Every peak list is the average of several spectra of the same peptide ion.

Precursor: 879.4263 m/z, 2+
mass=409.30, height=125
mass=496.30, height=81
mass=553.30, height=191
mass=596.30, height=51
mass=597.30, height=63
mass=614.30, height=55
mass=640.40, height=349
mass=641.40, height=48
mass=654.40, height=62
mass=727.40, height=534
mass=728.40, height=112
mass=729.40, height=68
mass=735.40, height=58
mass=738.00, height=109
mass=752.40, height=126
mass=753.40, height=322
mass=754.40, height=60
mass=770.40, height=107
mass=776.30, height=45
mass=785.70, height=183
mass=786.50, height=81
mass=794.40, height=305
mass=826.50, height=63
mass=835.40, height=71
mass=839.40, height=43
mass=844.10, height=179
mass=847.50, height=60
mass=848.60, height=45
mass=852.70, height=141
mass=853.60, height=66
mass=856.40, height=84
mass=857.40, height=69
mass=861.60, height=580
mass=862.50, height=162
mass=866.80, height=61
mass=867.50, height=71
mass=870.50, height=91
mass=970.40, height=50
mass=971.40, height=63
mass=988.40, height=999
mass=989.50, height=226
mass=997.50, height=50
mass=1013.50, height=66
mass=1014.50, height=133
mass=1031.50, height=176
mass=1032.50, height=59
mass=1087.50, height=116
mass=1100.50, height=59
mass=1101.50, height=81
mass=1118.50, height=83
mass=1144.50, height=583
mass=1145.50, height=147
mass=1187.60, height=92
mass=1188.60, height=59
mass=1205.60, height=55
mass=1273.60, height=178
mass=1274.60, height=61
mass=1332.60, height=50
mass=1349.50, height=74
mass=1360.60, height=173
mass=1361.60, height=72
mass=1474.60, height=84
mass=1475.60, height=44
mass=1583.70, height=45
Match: AVLNSEGVNFSSGSSFR - high
Theoretical neutral mass: 1756.8380 Da; Cleavages seen: 14 of 16; Order not shown by the fragments: N9-F10, S15-F16
Annotated peaks: 988.40: y_9; 1144.50: y_11; 727.40: y_7; 640.40: y_6; 753.40: b_8-NH3; 794.40: y_15^2; 989.50: y_9 iso1; 553.30: y_5; 844.10: y_16^2; 1273.60: y_12; 1031.50: b_10; 1360.60: y_13; 1145.50: y_11 iso1; 1014.50: b_10-NH3; 752.40: b_8-H2O; 409.30: y_3; 1087.50: y_10; 728.40: y_7 iso1; 738.00: y_14^2; 770.40: b_8; 1187.60: b_12-H2O; 870.50: precursor-H2O^2; 856.40: y_8-H2O or a_9; 1474.60: y_14; 1118.50: b_11; 496.30: y_4; 1101.50: b_11-NH3; 1349.50: b_14; 1361.60: y_13 iso1; 867.50: b_9-NH3; 1013.50: b_10-H2O; 971.40: y_9-NH3; 597.30: b_6-NH3; 654.40: b_7-NH3; 1274.60: y_12 iso1; 754.40: b_8-NH3 iso1; 1100.50: b_11-H2O; 1032.50: b_10 iso1; 614.30: b_6; 1205.60: b_12; 596.30: b_6-H2O; 970.40: y_9-H2O; 1332.60: b_14-NH3; 641.40: y_6 iso1; 1583.70: b_16; 1475.60: y_14 iso1

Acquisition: Sample source (organism): Schizosaccharomyces pombe. Fragmentation mode: CID. The fragment scans are low resolution (about ±0.5 m/z).